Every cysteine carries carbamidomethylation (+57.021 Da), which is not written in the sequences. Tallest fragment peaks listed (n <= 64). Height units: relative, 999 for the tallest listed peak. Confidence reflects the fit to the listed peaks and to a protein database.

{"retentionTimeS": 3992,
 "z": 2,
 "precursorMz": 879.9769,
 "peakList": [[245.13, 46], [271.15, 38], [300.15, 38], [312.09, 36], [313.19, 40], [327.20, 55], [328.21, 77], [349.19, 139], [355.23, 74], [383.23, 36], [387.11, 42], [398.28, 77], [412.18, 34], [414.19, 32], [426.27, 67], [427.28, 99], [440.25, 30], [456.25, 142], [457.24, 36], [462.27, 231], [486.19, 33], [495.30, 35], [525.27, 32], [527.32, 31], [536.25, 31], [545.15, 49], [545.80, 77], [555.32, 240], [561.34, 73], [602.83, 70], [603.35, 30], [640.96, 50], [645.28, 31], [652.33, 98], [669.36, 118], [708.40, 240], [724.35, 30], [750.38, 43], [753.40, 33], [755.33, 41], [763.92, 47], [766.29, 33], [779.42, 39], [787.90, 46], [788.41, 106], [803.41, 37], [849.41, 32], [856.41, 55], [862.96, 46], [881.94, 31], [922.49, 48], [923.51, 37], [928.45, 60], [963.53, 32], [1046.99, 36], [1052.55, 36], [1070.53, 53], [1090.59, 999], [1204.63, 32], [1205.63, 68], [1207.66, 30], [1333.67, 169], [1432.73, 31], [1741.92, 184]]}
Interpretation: no confident match
Precursor neutral mass: 1757.939 Da

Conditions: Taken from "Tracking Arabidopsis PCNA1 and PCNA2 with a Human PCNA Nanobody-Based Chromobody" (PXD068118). This sample is of Arabidopsis thaliana origin. The sample: material: flower buds; genotype: pPCNA1-PCNA1-TagRFP expressing; treatment: pull-down with RFP-Trap; extract: formaldehyde cross-linked RFP-Trap immunoprecipitate. Digestion of the proteins employed trypsin. The mass spectrometer used for acquisition was timsTOF Pro 2.